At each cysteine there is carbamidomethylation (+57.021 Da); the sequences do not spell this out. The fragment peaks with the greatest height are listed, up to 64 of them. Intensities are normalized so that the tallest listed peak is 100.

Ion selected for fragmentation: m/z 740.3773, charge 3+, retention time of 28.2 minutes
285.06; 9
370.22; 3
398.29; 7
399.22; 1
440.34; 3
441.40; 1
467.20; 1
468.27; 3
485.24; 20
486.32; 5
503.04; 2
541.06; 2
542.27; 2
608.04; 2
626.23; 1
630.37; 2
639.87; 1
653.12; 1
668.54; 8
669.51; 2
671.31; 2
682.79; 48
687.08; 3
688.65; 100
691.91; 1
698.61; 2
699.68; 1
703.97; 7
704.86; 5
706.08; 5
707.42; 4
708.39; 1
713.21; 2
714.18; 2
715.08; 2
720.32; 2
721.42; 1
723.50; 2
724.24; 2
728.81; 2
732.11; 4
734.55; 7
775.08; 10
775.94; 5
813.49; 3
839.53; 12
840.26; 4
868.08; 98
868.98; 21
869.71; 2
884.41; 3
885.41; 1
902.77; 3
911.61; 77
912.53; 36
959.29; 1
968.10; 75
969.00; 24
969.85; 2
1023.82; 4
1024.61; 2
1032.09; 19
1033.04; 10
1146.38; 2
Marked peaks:
y12++: 668.54
y13++ +A: 703.97
y15++ +AA: 775.08
y16++ +E: 839.53
y17++ +G: 868.08
y18++ +S: 911.61
y19++ +I: 968.10
y20++ +Q: 1032.09
y20+++: 688.65
b3 +GVQ: 285.06
b4 +I: 398.29
b5 +S: 485.24
b6 +G: 542.27
b9 +EAA: 813.49
b10 +A: 884.41
b5-NH3: 468.27
a4: 370.22
parent-H2O+++: 734.55
b4 isotope: 399.22
b5 isotope: 486.32
b10 isotope: 885.41
Likeliest peptide: GVQISGEAAAGVVAERPEM[+15.9949]FGK
Est. probability: 0.99
PTMs: oxidation on M19; Elemental formula: C95H155N27O32S; Calculated monoisotopic mass: 2218.1052 Da; Precursor error: +2.2 ppm; Species: Eubacterium limosum; Order taken from the database: G1-V2, G11-K22

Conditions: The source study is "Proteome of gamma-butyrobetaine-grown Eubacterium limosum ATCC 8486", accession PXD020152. Sampled organism(s): Eubacterium limosum. Conditions of this sample: strain: ATCC 8486; genome: CP019962.1; material: cells; treatment: gamma-butyrobetaine as growth substrate; dose: 50 mM; medium: defined anaerobic low salt medium. The peptides come from proteins digested with trypsin. Source instrument: Orbitrap Fusion. The fragment scans are low resolution (about ±0.5 m/z).